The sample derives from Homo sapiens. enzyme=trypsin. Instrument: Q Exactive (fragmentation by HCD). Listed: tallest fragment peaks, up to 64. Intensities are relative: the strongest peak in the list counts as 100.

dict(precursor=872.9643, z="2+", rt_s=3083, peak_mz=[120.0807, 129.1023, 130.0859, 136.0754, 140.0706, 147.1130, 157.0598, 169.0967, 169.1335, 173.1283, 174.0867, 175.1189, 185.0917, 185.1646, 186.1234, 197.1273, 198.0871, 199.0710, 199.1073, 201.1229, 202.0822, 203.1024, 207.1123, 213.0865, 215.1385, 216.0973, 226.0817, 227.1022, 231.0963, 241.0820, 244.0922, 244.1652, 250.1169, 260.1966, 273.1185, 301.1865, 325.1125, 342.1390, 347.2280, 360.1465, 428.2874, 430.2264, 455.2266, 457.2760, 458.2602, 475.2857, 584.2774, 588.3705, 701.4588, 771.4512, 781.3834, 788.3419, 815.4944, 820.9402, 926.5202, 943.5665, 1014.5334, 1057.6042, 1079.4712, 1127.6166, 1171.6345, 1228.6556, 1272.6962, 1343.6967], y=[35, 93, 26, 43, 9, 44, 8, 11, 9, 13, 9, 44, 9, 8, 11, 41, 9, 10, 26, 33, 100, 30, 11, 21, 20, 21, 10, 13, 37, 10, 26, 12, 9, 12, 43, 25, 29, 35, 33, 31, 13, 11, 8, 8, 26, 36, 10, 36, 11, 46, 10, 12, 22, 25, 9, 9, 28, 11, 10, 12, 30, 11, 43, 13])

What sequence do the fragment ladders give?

The precursor ion at m/z 872.9643 carries charge 2+, so its neutral mass is 1743.914 Da.

Stepping through the y ions from the C-terminus, beginning from water plus a proton (19.018):
y1 147.1130: +128.0952 = K
y2 260.1966: +113.0836 = L/I
y3 347.2280: +87.0314 = S
y4 475.2857: +128.0577 = Q
y5 588.3705: +113.0848 = L/I
y6 701.4588: +113.0883 = L/I
y7 815.4944: +114.0356 = N
y8 943.5665: +128.0721 = Q
y9 1057.6042: +114.0377 = N
y10 1171.6345: +114.0303 = N
y11 1272.6962: +101.0617 = T
The whole peptide (MH+) lies 472.23 above the last y ion, matching a gap (residues unknown)

b ions: N-terminus first, starting mass one proton (1.007):
b2 202.0822: +201.0749 = a gap consistent with N + S
b3 273.1185: +71.0363 = A
b4 360.1465: +87.0280 = S

The complement of y 1272.6962 lies 113.09 from b 360.1465: L/I

Putting the steps together: [201.0749]ASLTNNQNLLQSLK. This is not a full sequence. L is written for L/I.

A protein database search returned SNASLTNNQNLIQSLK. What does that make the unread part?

The gap of 201.0749 is SN, calculated 201.075.
Total: 1743.912 Da calculated, 1743.914 Da from the precursor.

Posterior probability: 99%
Fragment annotation: y1-H2O 129.1023; y1-NH3 130.0859; y1 147.1130; int(SL-CO) 173.1283; a2 174.0867; int(LT-H2O) 197.1273; int(TN-H2O) 198.0871; int(SL) 201.1229; b2 202.0822; int(LT) 215.1385; int(TN) 216.0973; y2 260.1966; b3 273.1185; b4-H2O 342.1390; y3 347.2280; b4 360.1465; b5-H2O 455.2266; y4-H2O 457.2760; y4-NH3 458.2602; y4 475.2857; y5 588.3705; y6 701.4588; y7 815.4944; y15-NH3^2+ 820.9402; y8-NH3 926.5202; y8 943.5665; y9 1057.6042; y10 1171.6345; y11 1272.6962